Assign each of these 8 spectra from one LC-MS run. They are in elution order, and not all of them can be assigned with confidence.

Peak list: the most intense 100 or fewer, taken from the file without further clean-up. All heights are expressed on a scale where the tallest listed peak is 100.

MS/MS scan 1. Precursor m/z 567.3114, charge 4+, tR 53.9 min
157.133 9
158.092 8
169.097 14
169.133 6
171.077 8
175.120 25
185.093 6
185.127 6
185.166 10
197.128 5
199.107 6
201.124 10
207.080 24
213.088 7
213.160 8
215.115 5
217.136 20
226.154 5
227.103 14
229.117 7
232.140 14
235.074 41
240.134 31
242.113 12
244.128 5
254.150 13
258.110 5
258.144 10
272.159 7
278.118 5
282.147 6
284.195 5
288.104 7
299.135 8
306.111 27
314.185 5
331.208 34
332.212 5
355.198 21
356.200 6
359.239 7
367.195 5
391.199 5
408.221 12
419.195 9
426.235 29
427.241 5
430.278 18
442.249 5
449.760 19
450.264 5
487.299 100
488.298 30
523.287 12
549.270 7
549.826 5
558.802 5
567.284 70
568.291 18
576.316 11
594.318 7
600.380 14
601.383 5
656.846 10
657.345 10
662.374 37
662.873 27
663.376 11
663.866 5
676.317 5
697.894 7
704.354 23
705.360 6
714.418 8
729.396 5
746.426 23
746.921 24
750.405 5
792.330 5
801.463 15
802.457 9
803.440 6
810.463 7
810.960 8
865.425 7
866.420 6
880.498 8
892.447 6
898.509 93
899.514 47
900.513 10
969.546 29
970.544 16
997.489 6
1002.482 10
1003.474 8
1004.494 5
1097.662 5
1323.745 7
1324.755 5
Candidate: M[Oxidation]SAIVEKPAPEKAPSNLGVVGR
Probability correct: 0.99
Molecular formula: C98H168N28O31S
Error: +0.6 ppm
Matched intensity: 76%
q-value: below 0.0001
Species: Cupriavidus metallidurans
Fragment matches: y5 (487.299), y9 (898.509), y9+i (899.514), b2 (235.074), y13(2+) (662.374), y3 (331.208), internal-EK-H2O (240.134), y5+i (488.298), internal-EKPA (426.235), y10 (969.546), y13(2+)+i (662.873), b3 (306.111), y1 (175.120), a2 (207.080), y15(2+)+i (746.921), y15(2+) (746.426), b4-CH4SO (355.198), y9(2+) (449.760), y4 (430.278), y10+i (970.544), y8 (801.463), y6 (600.380), internal-PE (227.103), y2 (232.140), internal-PA (169.097), internal-SAI-H2O (254.150), internal-PAPEK (523.287), b3-CH4SO (242.113), y13(2+)+2i (663.376), internal-IV-CO (185.166), internal-EK (258.144), y9+2i (900.513), internal-VE-CO (201.124), b4 (419.195), internal-AI-CO (157.133), y9-H2O (880.498), internal-PSN (299.135), b2-CH4SO (171.077), y16(2+)+i (810.960), y7 (714.418), internal-IV (213.160), y1-NH3 (158.092), y16(2+) (810.463), y13 (1323.745), b3-H2O (288.104), internal-SAI (272.159), y14(2+) (697.894), internal-VE (229.117), internal-AI (185.127), internal-PS (185.093), internal-PE-CO (199.107), b4-CH4SO+i (356.200), internal-AIV (284.195), y13+i (1324.755), internal-KP (226.154), y3+i (332.212), a4 (391.199), a3 (278.118), y3-NH3 (314.185), internal-EKPA+i (427.241), y2-NH3 (215.115), y9(2+)+i (450.264), y6+i (601.383), y11 (1097.662)

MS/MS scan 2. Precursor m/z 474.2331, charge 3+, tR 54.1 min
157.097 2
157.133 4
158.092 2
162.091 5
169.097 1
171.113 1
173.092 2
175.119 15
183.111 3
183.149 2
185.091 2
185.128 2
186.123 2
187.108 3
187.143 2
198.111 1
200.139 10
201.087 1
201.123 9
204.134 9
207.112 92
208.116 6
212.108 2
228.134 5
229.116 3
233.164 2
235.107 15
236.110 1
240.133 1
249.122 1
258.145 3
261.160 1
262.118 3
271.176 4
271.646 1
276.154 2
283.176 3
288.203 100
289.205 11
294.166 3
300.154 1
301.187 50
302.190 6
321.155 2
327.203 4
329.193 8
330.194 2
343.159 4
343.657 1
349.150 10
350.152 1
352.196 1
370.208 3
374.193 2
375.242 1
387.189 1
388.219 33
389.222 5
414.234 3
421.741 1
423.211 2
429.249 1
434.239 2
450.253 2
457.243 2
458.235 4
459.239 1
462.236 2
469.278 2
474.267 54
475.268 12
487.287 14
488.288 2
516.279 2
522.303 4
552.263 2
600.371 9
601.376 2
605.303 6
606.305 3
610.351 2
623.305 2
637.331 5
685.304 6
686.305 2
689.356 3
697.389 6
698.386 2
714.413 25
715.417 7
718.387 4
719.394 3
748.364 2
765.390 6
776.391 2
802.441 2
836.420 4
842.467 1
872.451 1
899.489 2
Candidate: RHEFDLAFEEK
Probability correct: 0.90
Molecular formula: C64H93N17O20
Error: -0.6 ppm
Matched intensity: 4%
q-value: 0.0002
Species: Cupriavidus metallidurans
Fragment matches: b5 (685.304), b5(2+) (343.159), y2-H2O (258.145), b2 (294.166), b3 (423.211), y4 (552.263), y2 (276.154), y5 (623.305), b3(2+) (212.108), b5+i (686.305), b5(2+)+i (343.657), y3-H2O (387.189)
Likely co-fragmented peptide: SFNLVSPGK, 2+, precursor 474.76. Ions: y2 (204.134), b2 (235.107), y3 (301.187), b3 (349.150), y4 (388.219), b4 (462.236), y5 (487.287), y6 (600.371), y7 (714.413)

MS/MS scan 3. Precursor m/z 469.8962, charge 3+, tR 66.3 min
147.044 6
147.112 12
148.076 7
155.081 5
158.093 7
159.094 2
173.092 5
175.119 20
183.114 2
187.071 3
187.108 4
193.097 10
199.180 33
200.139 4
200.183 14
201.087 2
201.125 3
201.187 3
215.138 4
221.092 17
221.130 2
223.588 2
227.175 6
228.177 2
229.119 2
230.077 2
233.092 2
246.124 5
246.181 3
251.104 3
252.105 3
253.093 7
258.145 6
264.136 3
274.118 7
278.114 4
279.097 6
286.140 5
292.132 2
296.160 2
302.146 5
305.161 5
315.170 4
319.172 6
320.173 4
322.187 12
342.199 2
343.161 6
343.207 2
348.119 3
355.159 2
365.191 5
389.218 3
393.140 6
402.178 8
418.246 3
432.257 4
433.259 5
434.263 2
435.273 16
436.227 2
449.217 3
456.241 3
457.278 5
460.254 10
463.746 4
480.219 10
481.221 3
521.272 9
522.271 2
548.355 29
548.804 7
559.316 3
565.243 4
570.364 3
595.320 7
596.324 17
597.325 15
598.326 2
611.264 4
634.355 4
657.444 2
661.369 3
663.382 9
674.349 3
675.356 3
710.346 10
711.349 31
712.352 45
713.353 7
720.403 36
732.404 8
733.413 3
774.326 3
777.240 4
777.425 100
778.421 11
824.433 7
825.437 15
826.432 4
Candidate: NIHDMYLM[Oxidation]QVK
Probability correct: 0.90
Molecular formula: C61H98N16O18S2
Error: -1.3 ppm
Matched intensity: 8%
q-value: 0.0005
Species: Cupriavidus metallidurans
Fragment matches: y1 (147.112), b4 (480.219), y4 (521.272), y4-CH4SO (457.278), b3 (365.191), b5 (611.264), y5 (634.355), a2 (200.139), y2 (246.181), b6 (774.326), b4+i (481.221), y4+i (522.271)
Likely co-fragmented peptide: YGGDIIFR, 2+, precursor 470.75. Ions: y1 (175.119), b2 (221.092), b3 (278.114), y2 (322.187), b4 (393.140), y3 (435.273), y4 (548.355), y5 (663.382), y6 (720.403), y7 (777.425)

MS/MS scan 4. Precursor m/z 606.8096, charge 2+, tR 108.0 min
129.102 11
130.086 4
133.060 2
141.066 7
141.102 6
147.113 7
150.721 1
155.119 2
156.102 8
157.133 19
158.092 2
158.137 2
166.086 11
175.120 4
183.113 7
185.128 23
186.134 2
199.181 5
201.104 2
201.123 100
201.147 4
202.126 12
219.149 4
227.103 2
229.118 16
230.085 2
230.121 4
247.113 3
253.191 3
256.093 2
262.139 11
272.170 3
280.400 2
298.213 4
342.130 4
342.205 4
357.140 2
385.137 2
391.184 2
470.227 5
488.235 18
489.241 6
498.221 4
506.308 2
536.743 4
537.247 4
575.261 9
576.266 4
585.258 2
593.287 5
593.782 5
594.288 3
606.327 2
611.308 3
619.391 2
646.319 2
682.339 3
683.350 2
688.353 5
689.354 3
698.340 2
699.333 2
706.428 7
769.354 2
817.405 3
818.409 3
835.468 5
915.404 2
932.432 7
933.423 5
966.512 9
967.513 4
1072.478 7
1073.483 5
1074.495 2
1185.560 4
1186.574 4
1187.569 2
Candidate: VM[Oxidation]MESLLAFR
Probability correct: 0.90
Molecular formula: C53H89N13O15S2
Error: +0.3 ppm
Matched intensity: 9%
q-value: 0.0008
Species: Cupriavidus metallidurans
Fragment matches: y8 (966.512), b2-CH4SO (183.113), y6 (706.428), y7 (835.468), y8+i (967.513), y1 (175.120), b2 (247.113), y4 (506.308), y1-NH3 (158.092), y5 (619.391)

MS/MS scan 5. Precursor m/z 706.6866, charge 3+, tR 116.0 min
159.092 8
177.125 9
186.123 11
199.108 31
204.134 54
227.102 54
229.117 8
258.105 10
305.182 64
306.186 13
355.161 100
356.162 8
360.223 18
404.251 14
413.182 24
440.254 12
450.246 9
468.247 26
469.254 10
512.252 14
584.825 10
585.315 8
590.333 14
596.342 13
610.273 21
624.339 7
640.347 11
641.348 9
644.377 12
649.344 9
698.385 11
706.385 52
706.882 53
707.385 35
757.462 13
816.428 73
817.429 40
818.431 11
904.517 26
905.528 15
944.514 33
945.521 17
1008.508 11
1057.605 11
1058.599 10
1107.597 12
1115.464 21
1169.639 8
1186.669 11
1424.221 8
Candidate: HAGIAC[Carbamidomethyl]FDQDVFLNAVGGVK
Probability correct: 0.90
Molecular formula: C94H144N26O28S
Error: +0.7 ppm
Matched intensity: 12%
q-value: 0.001
Species: Cupriavidus metallidurans
Fragment matches: y9 (904.517), b6 (610.273), b10 (1115.464), y4 (360.223), y9+i (905.528), y8 (757.462), y7 (644.377), b5 (450.246)

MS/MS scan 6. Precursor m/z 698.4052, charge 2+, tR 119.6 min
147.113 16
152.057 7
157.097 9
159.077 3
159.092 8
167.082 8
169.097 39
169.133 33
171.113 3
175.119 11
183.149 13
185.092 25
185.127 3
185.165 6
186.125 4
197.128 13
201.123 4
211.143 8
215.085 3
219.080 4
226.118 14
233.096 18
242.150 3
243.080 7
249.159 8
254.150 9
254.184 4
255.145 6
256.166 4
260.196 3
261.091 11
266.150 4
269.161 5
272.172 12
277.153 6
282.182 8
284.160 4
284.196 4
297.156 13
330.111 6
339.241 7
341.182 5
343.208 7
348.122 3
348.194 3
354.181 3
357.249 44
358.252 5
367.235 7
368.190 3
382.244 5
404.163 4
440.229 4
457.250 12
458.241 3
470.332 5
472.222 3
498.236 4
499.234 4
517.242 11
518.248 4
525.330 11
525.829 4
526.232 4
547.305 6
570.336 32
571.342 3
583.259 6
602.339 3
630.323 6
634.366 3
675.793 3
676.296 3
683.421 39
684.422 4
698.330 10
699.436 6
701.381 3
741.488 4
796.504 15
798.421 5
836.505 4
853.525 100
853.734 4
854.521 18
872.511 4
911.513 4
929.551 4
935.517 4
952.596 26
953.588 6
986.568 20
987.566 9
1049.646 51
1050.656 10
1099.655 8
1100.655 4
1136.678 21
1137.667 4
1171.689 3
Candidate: GAPAIGGMSALIPIK
Probability correct: 0.90
Molecular formula: C63H110N16O17S
Error: +0.2 ppm
Matched intensity: 16%
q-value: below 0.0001
Species: Cupriavidus metallidurans
Fragment matches: y3 (357.249), y10 (986.568), y1 (147.113), b3 (226.118), b4 (297.156), y10+i (987.566), y11 (1099.655), y3-H2O (339.241), y4 (470.332), y3+i (358.252), a4 (269.161), y9 (929.551), y11+i (1100.655), y7 (741.488), y2 (260.196)

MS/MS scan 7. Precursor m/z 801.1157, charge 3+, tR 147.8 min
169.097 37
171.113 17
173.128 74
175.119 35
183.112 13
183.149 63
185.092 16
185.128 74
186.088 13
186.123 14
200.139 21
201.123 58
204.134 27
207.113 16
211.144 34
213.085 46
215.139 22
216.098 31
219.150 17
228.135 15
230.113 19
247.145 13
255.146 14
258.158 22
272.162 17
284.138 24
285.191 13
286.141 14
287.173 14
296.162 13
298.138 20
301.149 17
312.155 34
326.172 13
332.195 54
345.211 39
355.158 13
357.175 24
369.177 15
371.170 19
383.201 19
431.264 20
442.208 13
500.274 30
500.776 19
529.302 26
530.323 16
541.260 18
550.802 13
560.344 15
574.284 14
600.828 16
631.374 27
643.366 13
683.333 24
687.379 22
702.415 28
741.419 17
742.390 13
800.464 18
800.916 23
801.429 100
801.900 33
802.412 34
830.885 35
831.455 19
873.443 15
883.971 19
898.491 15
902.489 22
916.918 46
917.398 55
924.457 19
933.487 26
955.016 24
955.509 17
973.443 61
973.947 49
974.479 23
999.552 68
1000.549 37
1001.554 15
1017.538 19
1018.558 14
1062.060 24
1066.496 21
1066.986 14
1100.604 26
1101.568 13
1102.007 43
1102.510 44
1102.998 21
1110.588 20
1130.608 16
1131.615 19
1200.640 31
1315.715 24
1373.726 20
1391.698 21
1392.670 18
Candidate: ALFVVTQALGSTLTPAEAATAAIGK
Probability correct: 0.90
Molecular formula: C108H181N27O34
Error: -0.5 ppm
Matched intensity: 22%
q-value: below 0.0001
Species: Cupriavidus metallidurans
Fragment matches: b2 (185.128), y11 (999.552), b3 (332.195), y11+i (1000.549), y11(2+) (500.274), y8 (702.415), b6 (631.374), y2 (204.134), y12 (1100.604), y10 (902.489), b4 (431.264), y9 (831.455), y11(2+)+i (500.776), y6-NH3(2+) (272.162), b7-H2O (741.419), b5 (530.323), y11+2i (1001.554), y6 (560.344), y2-H2O (186.123), y12(2+) (550.802)

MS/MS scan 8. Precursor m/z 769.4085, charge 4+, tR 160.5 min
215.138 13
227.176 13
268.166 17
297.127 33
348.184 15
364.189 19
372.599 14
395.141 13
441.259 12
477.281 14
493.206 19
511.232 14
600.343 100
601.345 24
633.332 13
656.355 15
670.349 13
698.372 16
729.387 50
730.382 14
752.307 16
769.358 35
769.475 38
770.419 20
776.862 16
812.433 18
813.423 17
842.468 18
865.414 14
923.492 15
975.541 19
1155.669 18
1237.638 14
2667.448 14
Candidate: SIYLENLAYASASAASHGITVLIEPINTR
Probability correct: 0.60
Fragment matches: y5 (600.343), y6 (729.387), y5+i (601.345), b3 (364.189), y10 (1155.669), y7 (842.468)

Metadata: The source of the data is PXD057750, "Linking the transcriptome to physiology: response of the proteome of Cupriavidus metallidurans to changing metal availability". The sample analysed here came from Cupriavidus metallidurans CH34. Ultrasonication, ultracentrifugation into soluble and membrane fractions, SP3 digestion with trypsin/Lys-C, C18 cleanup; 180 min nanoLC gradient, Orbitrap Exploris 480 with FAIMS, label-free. Conditions of this sample: medium: Tris-buffered mineral salt medium with sodium gluconate. Enzyme: trypsin. For these measurements the instrument was Orbitrap Exploris 480 and fragmentation was done by HCD.